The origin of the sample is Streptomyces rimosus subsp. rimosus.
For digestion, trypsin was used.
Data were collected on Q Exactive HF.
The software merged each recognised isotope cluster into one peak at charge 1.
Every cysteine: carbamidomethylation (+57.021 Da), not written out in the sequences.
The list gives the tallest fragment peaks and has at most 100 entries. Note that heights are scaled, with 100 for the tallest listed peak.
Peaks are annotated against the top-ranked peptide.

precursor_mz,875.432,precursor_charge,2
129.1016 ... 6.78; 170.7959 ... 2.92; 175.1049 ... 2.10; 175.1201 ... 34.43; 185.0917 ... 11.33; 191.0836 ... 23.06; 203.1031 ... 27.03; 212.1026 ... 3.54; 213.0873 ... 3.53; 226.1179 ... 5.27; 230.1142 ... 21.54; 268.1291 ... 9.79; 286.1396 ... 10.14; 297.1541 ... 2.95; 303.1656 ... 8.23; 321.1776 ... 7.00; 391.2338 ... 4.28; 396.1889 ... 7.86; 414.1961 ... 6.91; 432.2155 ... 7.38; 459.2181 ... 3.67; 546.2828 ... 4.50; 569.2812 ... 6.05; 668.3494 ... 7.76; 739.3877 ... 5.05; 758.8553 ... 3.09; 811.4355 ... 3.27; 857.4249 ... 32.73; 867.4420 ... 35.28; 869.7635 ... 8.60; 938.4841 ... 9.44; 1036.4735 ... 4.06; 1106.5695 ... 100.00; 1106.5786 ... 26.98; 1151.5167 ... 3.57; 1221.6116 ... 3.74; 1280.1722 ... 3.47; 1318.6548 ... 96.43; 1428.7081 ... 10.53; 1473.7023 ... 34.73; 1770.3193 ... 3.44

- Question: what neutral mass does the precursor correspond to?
  1748.849 Da, obtained as 2 × (m/z − 1.00728).

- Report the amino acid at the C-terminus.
  R = arginine.

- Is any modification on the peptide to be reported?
  No reportable modification.

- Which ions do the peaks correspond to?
  175.1201 is y_1; 569.2812 is y_5; 668.3494 is y_6; 739.3877 is y_7; 867.4420 is y_9; 938.4841 is y_10; 1106.5695 is y_12; 1221.6116 is y_13; 203.1031 is b_2; 432.2155 is b_4; 1318.6548 is b_14; 1428.7081 is y_15-H2O; 185.0917 is b_2-H2O; 286.1396 is b_3-H2O; 414.1961 is b_4-H2O; 175.1049 is a_2; 212.1026 is internal TQ-H2O; 213.0873 is internal PD; 226.1179 is internal QP; 230.1142 is internal TQ

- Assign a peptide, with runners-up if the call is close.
  TTTQPDPAAGAAVHAADR (secure)

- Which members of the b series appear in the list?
  b2, b4 and b14.

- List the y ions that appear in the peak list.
  y1, y5, y6, y7, y9, y10, y12 and y13.